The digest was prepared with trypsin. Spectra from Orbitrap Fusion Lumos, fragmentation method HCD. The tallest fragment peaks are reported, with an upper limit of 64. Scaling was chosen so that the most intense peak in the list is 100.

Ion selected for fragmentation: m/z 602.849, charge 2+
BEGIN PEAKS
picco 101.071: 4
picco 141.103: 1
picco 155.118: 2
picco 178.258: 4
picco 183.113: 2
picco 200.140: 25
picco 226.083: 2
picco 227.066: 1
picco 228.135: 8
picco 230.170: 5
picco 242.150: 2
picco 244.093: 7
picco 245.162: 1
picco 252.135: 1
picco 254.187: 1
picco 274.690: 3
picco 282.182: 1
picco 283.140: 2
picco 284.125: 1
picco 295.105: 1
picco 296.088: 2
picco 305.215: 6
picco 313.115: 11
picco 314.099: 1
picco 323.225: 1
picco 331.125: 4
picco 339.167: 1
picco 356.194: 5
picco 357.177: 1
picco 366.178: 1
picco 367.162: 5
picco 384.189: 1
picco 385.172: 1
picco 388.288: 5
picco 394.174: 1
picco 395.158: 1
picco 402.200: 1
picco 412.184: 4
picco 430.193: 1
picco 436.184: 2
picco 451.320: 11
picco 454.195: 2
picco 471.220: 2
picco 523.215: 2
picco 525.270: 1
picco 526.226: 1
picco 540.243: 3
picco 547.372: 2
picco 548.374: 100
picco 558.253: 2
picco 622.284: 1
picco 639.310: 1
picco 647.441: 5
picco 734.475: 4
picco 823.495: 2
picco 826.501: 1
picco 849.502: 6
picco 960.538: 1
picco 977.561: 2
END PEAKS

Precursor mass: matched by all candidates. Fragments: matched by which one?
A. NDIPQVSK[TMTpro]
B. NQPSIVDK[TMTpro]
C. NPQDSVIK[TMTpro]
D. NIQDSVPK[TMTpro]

The peptide is NIQDSVPK[TMTpro] (D).

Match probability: 99%
Ion assignments: imm(Q) 101.071, a_2 200.140, b_2 228.135, internal IQ 242.150, internal QD 244.093, cleaved tag 305.215, internal QDS-H2O 313.115, internal QDS 331.125, b_3-NH3 339.167, b_3 356.194, internal IQD 357.177, internal QDSV 430.193, y_1 451.320, b_4-NH3 454.195, b_4 471.220, b_5-H2O 540.243, y_2 548.374, b_5 558.253, b_6-H2O 639.310, y_3 647.441, y_4 734.475, y_5 849.502, y_6-NH3 960.538, y_6 977.561